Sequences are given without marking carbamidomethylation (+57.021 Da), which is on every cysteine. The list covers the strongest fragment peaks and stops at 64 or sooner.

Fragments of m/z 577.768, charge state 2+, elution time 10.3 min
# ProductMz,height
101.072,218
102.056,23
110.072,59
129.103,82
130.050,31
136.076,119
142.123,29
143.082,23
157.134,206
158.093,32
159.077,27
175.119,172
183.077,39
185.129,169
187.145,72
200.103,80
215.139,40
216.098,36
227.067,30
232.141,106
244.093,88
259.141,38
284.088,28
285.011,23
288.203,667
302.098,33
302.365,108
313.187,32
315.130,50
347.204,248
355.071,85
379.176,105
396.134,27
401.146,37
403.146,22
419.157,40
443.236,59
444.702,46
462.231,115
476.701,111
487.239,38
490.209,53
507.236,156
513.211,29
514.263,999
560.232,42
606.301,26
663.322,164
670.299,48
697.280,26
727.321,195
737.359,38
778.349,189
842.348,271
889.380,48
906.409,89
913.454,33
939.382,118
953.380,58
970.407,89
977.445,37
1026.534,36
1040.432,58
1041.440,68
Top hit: LAQDGYQM(ox)GR
Estimated probability: 99%
Chemical formula: C47H75N15O17S; Theoretical neutral mass: 1153.5186 Da; Explained intensity: 44%; Bond coverage: 9 of 9; Residues whose order the peaks leave open: none
Ion assignments: 101.072 = imm(Q), 136.076 = imm(Y), 157.134 = a2, 158.093 = y1-NH3, 175.119 = y1, 185.129 = b2, 232.141 = y2, 313.187 = b3, 315.130 = internal AQD, 379.176 = y3, 443.236 = y4-CH4SO, 476.701 = y8-H2O(2+), 490.209 = y4-NH3, 507.236 = y4, 606.301 = y5-CH4SO, 663.322 = y6-CH4SO, 670.299 = y5, 727.321 = y6, 778.349 = y7-CH4SO, 842.348 = y7, 906.409 = y8-CH4SO, 953.380 = y8-NH3, 970.407 = y8, 977.445 = y9-CH4SO, 1041.440 = y9

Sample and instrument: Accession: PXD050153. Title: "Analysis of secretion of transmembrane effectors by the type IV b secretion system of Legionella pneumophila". The analysed material came from Legionella pneumophila. The proteins underwent trypsin digestion. Measured on Q Exactive (HCD).